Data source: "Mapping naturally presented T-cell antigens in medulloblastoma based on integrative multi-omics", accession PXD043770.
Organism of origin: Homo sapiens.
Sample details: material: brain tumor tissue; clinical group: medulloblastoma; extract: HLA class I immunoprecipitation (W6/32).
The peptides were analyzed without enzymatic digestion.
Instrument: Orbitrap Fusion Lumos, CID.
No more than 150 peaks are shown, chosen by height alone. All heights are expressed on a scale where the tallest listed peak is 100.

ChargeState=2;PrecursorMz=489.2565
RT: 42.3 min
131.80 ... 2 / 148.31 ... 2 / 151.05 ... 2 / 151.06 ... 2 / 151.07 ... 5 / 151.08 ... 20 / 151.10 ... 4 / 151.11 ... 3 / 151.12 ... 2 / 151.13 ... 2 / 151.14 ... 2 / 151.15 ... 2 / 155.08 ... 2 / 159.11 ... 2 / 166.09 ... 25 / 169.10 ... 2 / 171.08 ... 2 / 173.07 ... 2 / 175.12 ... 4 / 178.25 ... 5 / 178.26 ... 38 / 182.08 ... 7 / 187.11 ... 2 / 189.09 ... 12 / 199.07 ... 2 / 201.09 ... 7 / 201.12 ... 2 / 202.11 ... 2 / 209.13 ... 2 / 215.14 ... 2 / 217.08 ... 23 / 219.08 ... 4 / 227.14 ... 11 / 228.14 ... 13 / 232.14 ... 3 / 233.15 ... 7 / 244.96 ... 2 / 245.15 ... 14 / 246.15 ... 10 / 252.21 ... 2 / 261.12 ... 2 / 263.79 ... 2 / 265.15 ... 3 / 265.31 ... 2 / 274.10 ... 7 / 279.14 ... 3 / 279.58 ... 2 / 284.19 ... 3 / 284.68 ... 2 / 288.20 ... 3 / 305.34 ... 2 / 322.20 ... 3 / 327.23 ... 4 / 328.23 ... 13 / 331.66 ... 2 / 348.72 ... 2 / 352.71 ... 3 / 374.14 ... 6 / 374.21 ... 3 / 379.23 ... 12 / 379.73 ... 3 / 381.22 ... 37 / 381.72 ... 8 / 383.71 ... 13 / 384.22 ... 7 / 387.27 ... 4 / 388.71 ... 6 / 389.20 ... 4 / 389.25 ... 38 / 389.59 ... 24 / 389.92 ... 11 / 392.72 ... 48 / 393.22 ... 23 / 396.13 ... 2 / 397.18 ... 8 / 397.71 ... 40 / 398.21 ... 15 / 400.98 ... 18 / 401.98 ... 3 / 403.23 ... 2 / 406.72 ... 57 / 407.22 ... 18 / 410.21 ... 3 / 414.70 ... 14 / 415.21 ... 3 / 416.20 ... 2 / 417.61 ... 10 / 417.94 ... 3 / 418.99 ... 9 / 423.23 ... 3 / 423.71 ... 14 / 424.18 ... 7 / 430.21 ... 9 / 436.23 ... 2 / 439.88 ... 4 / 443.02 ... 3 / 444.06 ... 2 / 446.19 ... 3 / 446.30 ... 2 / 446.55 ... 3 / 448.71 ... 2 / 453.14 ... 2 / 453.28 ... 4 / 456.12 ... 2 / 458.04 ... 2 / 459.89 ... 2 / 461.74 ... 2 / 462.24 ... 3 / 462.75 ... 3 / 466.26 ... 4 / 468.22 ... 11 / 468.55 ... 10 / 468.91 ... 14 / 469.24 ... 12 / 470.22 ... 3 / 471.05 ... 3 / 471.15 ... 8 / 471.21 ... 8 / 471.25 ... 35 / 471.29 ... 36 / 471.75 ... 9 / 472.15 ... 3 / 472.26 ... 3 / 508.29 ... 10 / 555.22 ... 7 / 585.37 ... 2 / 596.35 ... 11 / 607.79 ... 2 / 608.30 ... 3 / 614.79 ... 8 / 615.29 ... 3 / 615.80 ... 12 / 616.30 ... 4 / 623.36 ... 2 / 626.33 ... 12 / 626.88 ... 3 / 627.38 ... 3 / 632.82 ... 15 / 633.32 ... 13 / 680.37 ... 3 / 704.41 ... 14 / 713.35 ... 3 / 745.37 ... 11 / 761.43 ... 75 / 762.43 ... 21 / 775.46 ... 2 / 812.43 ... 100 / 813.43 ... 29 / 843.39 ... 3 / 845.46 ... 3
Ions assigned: y1+ +F (166.09); y2+ +V (265.15); y4+ +RS (508.29); y6+ +PV (704.41); y6++ (352.71); y7+ +G (761.43); y7++ (381.22); b2+ +SE (217.08); b3+ +G (274.10); b5+ +PV (470.22); b6+ +R (626.33); b7+ +S (713.35); b8+ +V (812.43); b8++ (406.72); b2-H2O+ (199.07); b8-H2O++ (397.71); a2+ (189.09); y7++ isotope (381.72); b8-H2O++ isotope (398.21); b8++ isotope (407.22); y7+ isotope (762.43); b8+ isotope (813.43)
Putative peptide: SEGPVRSVF
Confidence: confident
Modifications: none | Molecular formula: C43H68N12O14 | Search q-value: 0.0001 | Protein match: Scavenger receptor class F member 1 (SCARF1, Q14162) | Position in protein: 701-709 | Observed mass: 976.498 Da | Order not shown by the fragments: S1-E2, P4-V5